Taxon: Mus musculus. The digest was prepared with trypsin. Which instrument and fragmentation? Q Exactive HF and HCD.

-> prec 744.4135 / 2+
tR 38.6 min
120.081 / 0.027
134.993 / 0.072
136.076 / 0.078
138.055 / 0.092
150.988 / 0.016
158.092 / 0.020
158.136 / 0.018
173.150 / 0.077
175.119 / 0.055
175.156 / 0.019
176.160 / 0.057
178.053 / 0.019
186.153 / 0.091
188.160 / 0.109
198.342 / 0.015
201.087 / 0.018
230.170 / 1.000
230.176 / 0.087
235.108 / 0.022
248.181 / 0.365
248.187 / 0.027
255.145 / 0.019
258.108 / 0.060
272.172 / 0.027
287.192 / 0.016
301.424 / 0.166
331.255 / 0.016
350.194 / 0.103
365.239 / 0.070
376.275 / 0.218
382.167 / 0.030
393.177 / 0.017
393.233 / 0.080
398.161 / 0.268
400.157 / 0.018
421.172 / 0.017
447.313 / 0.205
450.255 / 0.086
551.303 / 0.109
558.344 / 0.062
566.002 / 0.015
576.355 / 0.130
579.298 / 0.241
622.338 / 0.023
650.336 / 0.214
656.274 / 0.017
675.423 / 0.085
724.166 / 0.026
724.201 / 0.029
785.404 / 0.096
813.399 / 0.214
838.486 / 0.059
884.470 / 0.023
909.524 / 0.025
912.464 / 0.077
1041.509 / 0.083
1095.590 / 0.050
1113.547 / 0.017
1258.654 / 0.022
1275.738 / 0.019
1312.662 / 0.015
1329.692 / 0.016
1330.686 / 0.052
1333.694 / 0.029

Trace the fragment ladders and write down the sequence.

Precursor record: m/z 744.4135 | charge 2+ | neutral mass 1486.812 Da.

y series read C-terminus first; origin at water plus a proton (19.018):
y1 376.275: +357.257 = K(+229.16)
y2 447.313: +71.038 = A
y3 576.355: +129.042 = E
y4 675.423: +99.068 = V
y5 838.486: +163.063 = Y
y6 909.524: +71.038 = A
y ion 1095.590: +186.066 = perhaps W, or A + D, or E + G (order unknown)
Beyond the last y ion, up to the whole peptide (MH+): 392.23 = Y with the terminal +229.16

Series: b; read from: N-terminus; start: a proton (1.007):
b1 393.233: +392.226 = Y with the terminal +229.16
b2 450.255: +57.022 = G
b3 579.298: +129.043 = E
b4 650.336: +71.038 = A
b5 813.399: +163.063 = Y
b6 912.464: +99.065 = V
b7 1041.509: +129.045 = E
From the last b ion up to MH+ less water: 428.30 = perhaps A + K(+229.16) (order unknown)

The spectrum matches [TMT6plex]-YGEAYVEAK[TMT6plex], whose calculated mass is 1486.807 Da.

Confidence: 99%
Interpreted peaks:
  230.170 tag ion
  579.298 b(3)
  376.275 y(1)
  813.399 b(5)
  650.336 b(4)
  447.313 y(2)
  576.355 y(3)
  551.303 a(3)
  785.404 a(5)
  450.255 b(2)
  675.423 y(4)
  1041.509 b(7)
  393.233 b(1)
  136.076 imm Y
  912.464 b(6)
  365.239 a(1)
  558.344 y(3)-H2O
  258.108 int. GEA
  838.486 y(5)
  1095.590 y(8)
  909.524 y(6)
  622.338 a(4)
  884.470 a(6)
  421.172 int. GEAY